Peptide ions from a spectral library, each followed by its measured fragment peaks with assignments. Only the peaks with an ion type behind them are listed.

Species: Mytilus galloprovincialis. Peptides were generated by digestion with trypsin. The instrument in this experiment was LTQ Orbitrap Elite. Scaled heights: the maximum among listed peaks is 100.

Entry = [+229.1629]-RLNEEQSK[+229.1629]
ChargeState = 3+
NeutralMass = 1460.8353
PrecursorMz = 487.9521
	101.070		11 imm. Q
	102.055		29 imm. E
	193.639		11 b1(2+)
	230.170		100 tag ion
	376.276		60 y1
	463.307		56 y2
	482.329		23 b2-NH3
	499.354		7 b2
	500.274		7 b6(2+)
	543.789		6 b7(2+)
	574.339		23 y3-NH3
	591.367		32 y3
	596.371		48 b3-NH3
	714.444		47 a4
	720.405		9 y4
	725.412		31 b4-NH3
	742.439		16 b4
	843.487		19 a5
	854.451		15 b5-NH3
	871.482		31 b5
	1058.567		6 y7-H2O
$$$$
Estimated confidence: very strong

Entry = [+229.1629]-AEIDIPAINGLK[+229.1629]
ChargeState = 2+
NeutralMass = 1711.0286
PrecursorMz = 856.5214
	141.102		2 internal PA-CO
	169.097		5 internal PA
	230.170		42 tag ion
	273.212		8 a1
	282.182		2 internal IPA
	301.207		14 b1
	376.276		14 y1
	396.225		2 internal PAIN
	402.254		12 a2
	430.249		29 b2
	453.244		2 internal PAING
	489.361		3 y2
	515.338		5 a3
	543.334		6 b3
	546.381		11 y3
	658.360		100 b4
	660.423		14 y4
	743.450		6 a5
	771.444		15 b5
	773.510		6 y5
	844.544		2 y6
	868.497		4 b6
	924.572		3 y7-NH3
	939.534		8 b7
	941.598		25 y7
	1054.681		2 y8
	1166.656		2 b9
	1169.712		3 y9
$$$$
Estimated confidence: very strong